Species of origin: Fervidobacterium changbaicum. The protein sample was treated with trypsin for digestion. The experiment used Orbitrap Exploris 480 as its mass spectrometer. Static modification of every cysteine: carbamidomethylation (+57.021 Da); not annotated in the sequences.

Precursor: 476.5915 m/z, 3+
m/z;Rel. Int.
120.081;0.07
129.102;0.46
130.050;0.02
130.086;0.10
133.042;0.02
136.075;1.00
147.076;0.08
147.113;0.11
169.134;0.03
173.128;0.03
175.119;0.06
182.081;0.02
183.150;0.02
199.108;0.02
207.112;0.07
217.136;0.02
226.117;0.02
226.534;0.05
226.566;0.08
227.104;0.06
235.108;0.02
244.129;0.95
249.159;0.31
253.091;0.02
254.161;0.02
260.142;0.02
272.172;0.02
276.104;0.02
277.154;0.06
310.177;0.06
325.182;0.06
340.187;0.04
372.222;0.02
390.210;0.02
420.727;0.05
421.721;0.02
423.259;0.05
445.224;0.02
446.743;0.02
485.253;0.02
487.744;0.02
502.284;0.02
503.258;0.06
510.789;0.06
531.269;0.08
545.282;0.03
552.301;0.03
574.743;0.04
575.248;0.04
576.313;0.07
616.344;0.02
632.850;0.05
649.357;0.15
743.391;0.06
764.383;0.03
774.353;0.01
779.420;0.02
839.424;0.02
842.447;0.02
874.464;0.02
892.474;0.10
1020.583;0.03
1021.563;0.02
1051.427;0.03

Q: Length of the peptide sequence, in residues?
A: Peptide length = 11 residues.

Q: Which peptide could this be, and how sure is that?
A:
1. YLMKKDPELYK | 0.99

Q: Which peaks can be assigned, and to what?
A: 129.10: y1-H2O+, 130.09: y1-NH3+, 136.08: imm. Y, 147.08: y2-NH3++, 147.11: y1+, 199.11: int. PE-CO, 227.10: int. PE, 244.13: int. KD, 249.16: a2+, 260.14: int. MK, 277.15: b2+, 310.18: y2+, 325.18: y5++, 340.19: int. PEL, 372.22: int. KKD, 390.21: b6++, 423.26: y3+, 446.74: y7++, 502.28: y8-NH3++, 503.26: b8++, 510.79: y8++, 552.30: y4+, 576.31: y9++, 632.85: y10++, 649.36: y5+, 764.38: y6+, 779.42: b6+, 874.46: y7-H2O+, 892.47: y7+, 1020.58: y8+

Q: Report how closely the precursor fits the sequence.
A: Referenced to the computed m/z of 476.5916, the error is -0.2 ppm.

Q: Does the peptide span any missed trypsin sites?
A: Missed cleavage count: 2; located after K4 and K5.